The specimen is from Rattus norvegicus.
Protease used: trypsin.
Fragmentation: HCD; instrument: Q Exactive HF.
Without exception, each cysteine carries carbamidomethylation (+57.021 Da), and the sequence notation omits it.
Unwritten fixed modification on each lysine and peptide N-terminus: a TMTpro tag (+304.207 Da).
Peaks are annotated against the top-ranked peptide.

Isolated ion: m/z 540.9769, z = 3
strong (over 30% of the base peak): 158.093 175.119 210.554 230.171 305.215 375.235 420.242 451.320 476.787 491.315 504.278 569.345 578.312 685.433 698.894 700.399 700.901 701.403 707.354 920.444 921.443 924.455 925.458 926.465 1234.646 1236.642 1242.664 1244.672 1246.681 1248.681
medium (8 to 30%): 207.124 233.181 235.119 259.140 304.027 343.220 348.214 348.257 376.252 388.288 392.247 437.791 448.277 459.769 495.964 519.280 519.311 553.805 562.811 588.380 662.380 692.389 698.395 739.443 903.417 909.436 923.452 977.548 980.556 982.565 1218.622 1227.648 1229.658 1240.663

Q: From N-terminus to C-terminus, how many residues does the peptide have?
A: 8 residues.

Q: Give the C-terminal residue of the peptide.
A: The residue is lysine (K).

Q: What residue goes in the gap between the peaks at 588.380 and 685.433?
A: Observed 97.053, residue mass 97.053, matched to proline (P).

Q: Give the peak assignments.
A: 451.320 = y1; 588.380 = y2; 685.433 = y3; 343.220 = y3++; 420.242 = b1; 519.311 = b2; 392.247 = a1; 491.315 = a2; 305.215 = cleaved tag

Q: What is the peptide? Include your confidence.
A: DVM(ox)NRPHK
Conf.: 0.95

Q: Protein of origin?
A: Bile acid-CoA:amino acid N-acyltransferase (Baat, Q63276), residues 95 to 102.

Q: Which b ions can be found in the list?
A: b1 and b2.